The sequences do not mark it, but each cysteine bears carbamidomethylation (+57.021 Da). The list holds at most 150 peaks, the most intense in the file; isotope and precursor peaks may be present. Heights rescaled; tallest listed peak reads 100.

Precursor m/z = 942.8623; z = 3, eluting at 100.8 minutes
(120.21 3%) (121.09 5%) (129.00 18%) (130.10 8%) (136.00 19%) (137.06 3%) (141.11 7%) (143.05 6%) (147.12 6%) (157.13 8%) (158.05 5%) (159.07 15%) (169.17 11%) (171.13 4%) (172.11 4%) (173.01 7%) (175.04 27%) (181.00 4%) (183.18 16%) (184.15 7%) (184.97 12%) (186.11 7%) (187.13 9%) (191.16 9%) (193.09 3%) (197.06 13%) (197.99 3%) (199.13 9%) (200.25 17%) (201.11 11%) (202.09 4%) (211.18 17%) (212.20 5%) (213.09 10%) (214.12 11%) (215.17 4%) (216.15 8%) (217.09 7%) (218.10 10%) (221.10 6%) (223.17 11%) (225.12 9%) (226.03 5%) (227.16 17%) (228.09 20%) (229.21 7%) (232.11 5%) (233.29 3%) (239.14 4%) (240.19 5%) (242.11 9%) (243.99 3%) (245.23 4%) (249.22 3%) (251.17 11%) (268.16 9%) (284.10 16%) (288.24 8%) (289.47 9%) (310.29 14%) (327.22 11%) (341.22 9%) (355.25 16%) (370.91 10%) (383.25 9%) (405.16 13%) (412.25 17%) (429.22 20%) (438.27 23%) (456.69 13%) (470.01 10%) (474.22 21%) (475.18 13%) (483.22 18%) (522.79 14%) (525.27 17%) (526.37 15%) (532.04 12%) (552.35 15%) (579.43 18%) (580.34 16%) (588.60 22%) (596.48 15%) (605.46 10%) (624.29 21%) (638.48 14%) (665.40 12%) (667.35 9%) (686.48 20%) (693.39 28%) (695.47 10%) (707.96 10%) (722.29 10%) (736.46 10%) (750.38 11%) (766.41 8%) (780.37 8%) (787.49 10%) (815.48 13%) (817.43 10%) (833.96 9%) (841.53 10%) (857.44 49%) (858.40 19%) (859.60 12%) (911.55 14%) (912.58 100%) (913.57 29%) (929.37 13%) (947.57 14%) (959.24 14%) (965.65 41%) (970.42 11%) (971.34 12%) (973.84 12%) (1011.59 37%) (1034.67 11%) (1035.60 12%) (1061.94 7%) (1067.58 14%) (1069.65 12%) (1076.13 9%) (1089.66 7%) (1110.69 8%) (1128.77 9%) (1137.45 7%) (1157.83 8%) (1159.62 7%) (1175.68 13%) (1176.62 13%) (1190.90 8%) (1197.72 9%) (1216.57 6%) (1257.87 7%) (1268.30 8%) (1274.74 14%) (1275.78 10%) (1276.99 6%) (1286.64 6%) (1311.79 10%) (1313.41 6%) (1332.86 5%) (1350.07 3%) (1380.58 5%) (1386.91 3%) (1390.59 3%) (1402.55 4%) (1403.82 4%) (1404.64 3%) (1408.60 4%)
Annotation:
mz,ion
147.12,y1 +K
218.10,y2 +A
686.48,y8
815.48,y9 +E
912.58,y10 +P
1011.59,y11 +V
1110.69,y12 +V
1197.72,y13 +S
1311.79,y14 +N
1067.58,y22^2+
251.17,b2 +HI
693.39,b6
750.38,b7 +G
965.65,b9 +NT
532.04,b10^2+ +P
1175.68,b11 +L
588.60,b11^2+
1274.74,b12 +V
947.57,b9-H2O
223.17,a2
310.29,a3
552.35,a5
665.40,a6
913.57,y10 13C
1275.78,b12 13C
Proposed peptide: HISELIGNTPLVQLNSVVPEGAGLVAAK (prob. 0.99)
Error: -0.0 ppm
Bond coverage: 16 of 27
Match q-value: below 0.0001
Protein match: Cystathionine beta-synthase (MSMEG_5270, A0R2X8)
Position in protein: 6-33
Precursor neutral mass: 2825.565 Da

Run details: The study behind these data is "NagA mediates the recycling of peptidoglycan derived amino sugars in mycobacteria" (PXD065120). The material is from Mycolicibacterium smegmatis. The sample: material: whole cells; medium: Middlebrook 7H9; time: mid-exponential phase (OD600 0.8); genotype: nagA deletion mutant. The enzyme used for digestion was trypsin. Measured on Orbitrap Fusion. Fragments were measured at unit resolution, so match them within 0.5 m/z.